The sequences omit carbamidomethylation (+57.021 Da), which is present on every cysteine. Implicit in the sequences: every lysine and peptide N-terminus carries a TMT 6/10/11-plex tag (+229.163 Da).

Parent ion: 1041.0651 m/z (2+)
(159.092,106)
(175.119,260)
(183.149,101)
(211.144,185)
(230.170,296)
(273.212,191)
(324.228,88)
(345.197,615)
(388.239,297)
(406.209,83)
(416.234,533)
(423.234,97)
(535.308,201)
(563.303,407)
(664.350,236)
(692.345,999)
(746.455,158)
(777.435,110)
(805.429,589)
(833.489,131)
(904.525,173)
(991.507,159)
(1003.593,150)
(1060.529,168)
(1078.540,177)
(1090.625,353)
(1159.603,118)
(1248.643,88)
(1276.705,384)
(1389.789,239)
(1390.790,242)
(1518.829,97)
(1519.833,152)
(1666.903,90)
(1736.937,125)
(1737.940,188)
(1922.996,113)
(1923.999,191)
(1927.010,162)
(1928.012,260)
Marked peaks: 159.092 -> imm(W); 175.119 -> y1; 183.149 -> internal-PL-CO; 211.144 -> internal-PL; 230.170 -> cleaved tag; 324.228 -> internal-PLI; 345.197 -> b1; 388.239 -> a2; 406.209 -> y3-NH3; 416.234 -> b2; 423.234 -> y3; 535.308 -> a3; 563.303 -> b3; 664.350 -> a4; 692.345 -> b4; 746.455 -> y6; 777.435 -> a5; 805.429 -> b5; 833.489 -> y7; 904.525 -> y8; 991.507 -> b6; 1003.593 -> y9; 1060.529 -> b7-H2O; 1078.540 -> b7; 1090.625 -> y10; 1159.603 -> b8-H2O; 1248.643 -> b9; 1276.705 -> y11; 1389.789 -> y12; 1390.790 -> y12 isotope; 1518.829 -> y13; 1519.833 -> y13 isotope; 1736.937 -> y15; 1737.940 -> y15 isotope
Best hit: DAFELWSVASPLIFTR - confident
PTMs: only the fixed ones
Elemental formula: C96[13C]4H150N21[15N]O26
Calculated monoisotopic mass: 2080.1196 Da
Precursor mass error: -1.9 ppm
Explained intensity: 89%
Backbone bonds with an ion: 12 of 15
Neutral mass: 2080.116 Da
Residues the ladder does not order: P11-I13, F14-T15

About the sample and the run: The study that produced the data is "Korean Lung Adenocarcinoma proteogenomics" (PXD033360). Sample: Homo sapiens. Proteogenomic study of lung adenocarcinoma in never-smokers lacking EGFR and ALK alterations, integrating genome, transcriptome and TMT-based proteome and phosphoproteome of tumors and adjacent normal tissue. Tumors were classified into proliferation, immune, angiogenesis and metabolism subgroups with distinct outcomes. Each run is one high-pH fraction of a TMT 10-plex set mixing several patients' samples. The sample: material: lung tissue; clinical group: never-smoker lung adenocarcinoma without EGFR or ALK alteration; extract: tryptic peptides, high-pH reversed-phase fraction, global proteome; fraction: 21. Proteins were digested with trypsin. Spectra were recorded on Q Exactive using HCD fragmentation.